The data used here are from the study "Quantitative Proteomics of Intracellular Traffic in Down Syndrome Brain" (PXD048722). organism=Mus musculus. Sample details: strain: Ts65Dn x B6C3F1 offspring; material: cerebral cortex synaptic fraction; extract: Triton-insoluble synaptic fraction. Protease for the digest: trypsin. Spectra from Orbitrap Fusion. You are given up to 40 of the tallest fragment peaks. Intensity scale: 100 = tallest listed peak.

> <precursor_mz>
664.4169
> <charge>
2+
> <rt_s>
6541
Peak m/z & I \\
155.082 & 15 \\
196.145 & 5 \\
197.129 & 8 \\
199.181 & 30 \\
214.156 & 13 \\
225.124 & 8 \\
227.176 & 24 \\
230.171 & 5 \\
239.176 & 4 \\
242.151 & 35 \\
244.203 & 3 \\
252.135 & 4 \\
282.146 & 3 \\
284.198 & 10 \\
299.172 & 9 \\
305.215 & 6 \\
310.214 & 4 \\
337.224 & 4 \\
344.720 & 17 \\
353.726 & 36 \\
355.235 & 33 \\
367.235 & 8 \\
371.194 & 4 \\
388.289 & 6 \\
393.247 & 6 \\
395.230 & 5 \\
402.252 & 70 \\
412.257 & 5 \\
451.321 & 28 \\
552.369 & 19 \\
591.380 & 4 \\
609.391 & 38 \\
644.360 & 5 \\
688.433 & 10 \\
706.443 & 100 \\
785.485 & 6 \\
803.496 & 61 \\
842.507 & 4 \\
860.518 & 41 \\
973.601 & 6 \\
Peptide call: ILQLGPPGTK(tmtpro) (0.99)
Calculated mass: 1326.8196 Da
Error: -0.2 ppm
Backbone bonds with an ion: 8 of 9
Organism: Mus musculus
Observed mass: 1326.819 Da
Residues whose order the peaks leave open: none
Fragment ions:
y1	451.321
y2	552.369
y3	609.391
y4	706.443
y5	803.496
y5^2	402.252
y6	860.518
y7	973.601
b2	227.176
b3	355.235
y3-H2O	591.380
y4-H2O	688.433
y5-H2O	785.485
y5-H2O^2	393.247
y6-H2O	842.507
b3-H2O	337.224
a2	199.181
int GP	155.082
int LQ-CO	214.156
int LQ	242.151
int GPP	252.135
int QLG	299.172
int LQLG	412.257
tag ion	305.215